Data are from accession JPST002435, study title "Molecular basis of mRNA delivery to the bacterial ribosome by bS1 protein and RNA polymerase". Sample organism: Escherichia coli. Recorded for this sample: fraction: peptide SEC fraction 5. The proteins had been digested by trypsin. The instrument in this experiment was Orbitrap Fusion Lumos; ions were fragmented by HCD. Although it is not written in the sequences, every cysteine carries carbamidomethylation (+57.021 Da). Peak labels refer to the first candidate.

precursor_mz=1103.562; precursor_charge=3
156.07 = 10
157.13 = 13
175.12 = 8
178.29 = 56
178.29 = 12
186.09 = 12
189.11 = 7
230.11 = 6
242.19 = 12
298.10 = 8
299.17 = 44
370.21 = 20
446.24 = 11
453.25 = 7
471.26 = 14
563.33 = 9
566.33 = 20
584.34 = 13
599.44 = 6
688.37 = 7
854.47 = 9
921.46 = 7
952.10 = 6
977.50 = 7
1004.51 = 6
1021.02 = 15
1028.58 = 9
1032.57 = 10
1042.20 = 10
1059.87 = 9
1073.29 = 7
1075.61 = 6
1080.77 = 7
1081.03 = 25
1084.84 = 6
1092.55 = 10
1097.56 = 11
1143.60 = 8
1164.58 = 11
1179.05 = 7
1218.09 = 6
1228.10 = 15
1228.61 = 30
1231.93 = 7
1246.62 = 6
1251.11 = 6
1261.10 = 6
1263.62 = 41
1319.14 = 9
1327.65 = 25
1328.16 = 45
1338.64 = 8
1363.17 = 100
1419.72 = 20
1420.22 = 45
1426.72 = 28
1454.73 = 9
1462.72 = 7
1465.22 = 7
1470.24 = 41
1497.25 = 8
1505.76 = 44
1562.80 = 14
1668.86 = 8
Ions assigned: 175.12 = y1 +R, 446.24 = y4 +GVD, 688.37 = y6 +LE, 1028.58 = y9 +LLN, 1143.60 = y10 +D, 1426.72 = y13 +PAD, 1668.86 = y15 +NK, 977.50 = y18++ +LGD, 1021.02 = y19++ +S, 1092.55 = y20++ +E[Methyl], 1228.10 = y22++ +QE[Methyl], 1263.62 = y23++ +A, 1327.65 = y24++ +Q, 1363.17 = y25++ +A, 1419.72 = y26++ +I, 1470.24 = y27++ +T, 1505.76 = y28++ +A, 186.09 = b2 +NA, 299.17 = b3 +L, 370.21 = b4 +A, 471.26 = b5 +T, 584.34 = b6 +I, 854.47 = b9 +AQA, 1319.14 = y24-NH3++, 1497.25 = y28-NH3++, 453.25 = b5-H2O, 566.33 = b6-H2O, 1097.56 = p-H2O+++, 1228.61 = y22++ iso1, 1328.16 = y24++ iso1, 1420.22 = y26++ iso1
Match: NALATIAQAQE[Methyl]E[Methyl]SLGDNKPADDLLNLEGVDR
Estimated probability: 85%
Other contenders: none close
PTMs: methylation on E11 and methylation on E12; Molecular formula: C139H230N40O53; Share of listed intensity explained: 67%; Cleavages seen: 18 of 30; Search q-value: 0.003; Measured neutral mass: 3307.664 Da